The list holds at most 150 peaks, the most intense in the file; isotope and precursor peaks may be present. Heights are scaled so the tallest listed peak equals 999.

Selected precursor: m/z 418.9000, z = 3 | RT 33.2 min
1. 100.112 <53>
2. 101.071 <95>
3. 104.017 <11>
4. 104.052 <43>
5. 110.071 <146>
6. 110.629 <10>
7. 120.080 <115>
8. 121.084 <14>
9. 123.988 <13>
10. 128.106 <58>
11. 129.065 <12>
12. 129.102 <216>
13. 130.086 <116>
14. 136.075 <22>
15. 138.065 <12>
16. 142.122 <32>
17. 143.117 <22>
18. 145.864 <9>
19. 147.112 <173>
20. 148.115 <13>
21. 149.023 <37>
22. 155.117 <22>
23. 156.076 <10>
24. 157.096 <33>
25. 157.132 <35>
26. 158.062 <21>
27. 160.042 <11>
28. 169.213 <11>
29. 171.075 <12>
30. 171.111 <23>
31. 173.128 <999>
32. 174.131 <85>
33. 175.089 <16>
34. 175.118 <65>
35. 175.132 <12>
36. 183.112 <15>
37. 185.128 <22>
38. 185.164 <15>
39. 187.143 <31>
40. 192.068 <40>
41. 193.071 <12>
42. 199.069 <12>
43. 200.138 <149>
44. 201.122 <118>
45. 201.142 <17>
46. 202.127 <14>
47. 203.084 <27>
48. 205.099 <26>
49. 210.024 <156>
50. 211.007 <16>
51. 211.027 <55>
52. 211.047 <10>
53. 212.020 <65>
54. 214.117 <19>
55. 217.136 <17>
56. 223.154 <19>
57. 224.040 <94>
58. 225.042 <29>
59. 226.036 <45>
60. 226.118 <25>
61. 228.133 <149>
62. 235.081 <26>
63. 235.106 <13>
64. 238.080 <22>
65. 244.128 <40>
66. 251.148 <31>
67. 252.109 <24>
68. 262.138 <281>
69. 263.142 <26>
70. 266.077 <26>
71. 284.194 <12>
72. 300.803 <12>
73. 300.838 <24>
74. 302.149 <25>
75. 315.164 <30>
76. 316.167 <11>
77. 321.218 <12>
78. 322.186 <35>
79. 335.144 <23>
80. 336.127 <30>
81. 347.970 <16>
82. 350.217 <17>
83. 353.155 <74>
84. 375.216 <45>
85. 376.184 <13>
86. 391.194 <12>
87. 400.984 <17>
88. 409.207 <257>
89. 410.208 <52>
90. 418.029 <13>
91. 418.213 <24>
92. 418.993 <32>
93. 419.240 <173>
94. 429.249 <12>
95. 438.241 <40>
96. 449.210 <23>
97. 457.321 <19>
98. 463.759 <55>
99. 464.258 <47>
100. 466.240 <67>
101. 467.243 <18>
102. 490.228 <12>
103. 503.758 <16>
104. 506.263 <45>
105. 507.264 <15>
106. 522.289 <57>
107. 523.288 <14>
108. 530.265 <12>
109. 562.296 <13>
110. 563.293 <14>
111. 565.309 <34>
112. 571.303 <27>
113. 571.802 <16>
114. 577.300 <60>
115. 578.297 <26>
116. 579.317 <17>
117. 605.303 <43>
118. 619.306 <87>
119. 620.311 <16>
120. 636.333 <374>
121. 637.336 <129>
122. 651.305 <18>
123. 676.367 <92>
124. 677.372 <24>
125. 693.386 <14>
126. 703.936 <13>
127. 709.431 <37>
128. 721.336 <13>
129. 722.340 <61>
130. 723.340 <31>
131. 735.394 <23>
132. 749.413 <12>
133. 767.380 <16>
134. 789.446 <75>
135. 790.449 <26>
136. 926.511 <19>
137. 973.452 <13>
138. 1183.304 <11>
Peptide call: ITNHLVAMIDK, probability 99%
Calculated mass: 1253.6802 Da
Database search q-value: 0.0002
Measured neutral mass: 1253.678 Da
Stretches of unproven order: T2-N3, M8-I9
Annotated peaks:
104.05 → immonium M
110.07 → immonium H
129.10 → y1-H2O
130.09 → y1-NH3
147.11 → y1
148.12 → y1 iso1
187.14 → a2
244.13 → y2-H2O
262.14 → y2
263.14 → y2 iso1
284.19 → int. LVA
316.17 → int. AMI
335.14 → int. TNH-H2O
350.22 → int. HLV
353.16 → int. TNH
438.24 → a4
449.21 → b4-NH3
463.76 → y8²⁺
464.26 → int. NHLV
466.24 → b4
467.24 → b4 iso1
506.26 → y4
507.26 → y4 iso1
562.30 → b5-NH3
571.30 → y10²⁺
571.80 → y10²⁺ iso1
577.30 → y5
579.32 → b5
676.37 → y6
677.37 → y6 iso1
789.45 → y7
790.45 → y7 iso1
926.51 → y8
Apparently also in the isolation window: TVNIFDK (2+, m/z 418.73): b2 201.12, b3 315.16, y3 409.21, y4 522.29, y5 636.33

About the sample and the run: The proteins had been digested by trypsin. Run on Q Exactive HF.